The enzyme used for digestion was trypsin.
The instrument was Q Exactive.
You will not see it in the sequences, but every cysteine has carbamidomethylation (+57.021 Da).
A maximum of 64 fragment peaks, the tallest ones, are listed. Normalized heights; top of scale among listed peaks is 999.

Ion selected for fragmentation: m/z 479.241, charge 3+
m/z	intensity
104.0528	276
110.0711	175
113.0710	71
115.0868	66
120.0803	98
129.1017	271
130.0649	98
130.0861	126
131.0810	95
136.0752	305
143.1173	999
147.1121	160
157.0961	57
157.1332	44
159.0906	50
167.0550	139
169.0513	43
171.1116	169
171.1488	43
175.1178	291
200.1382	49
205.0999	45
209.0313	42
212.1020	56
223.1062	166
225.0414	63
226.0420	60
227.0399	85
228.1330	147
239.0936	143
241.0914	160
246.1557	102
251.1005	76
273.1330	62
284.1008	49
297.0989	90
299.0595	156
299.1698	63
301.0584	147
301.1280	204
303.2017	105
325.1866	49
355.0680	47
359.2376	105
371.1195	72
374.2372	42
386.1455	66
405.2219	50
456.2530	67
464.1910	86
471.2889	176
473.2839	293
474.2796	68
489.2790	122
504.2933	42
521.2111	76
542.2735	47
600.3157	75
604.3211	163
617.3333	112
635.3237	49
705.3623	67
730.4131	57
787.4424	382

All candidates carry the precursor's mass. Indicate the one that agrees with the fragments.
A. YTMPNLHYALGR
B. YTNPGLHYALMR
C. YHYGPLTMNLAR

C

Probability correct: 99%
Identified fragments: 104.0528 [M immonium] | 110.0711 [H immonium] | 136.0752 [Y immonium] | 175.1178 [y1] | 246.1557 [y2] | 273.1330 [a2] | 299.1698 [internal NLA] | 301.1280 [b2] | 359.2376 [y3] | 456.2530 [y4-NH3] | 464.1910 [b3] | 473.2839 [y4] | 521.2111 [b4] | 604.3211 [y5] | 705.3623 [y6]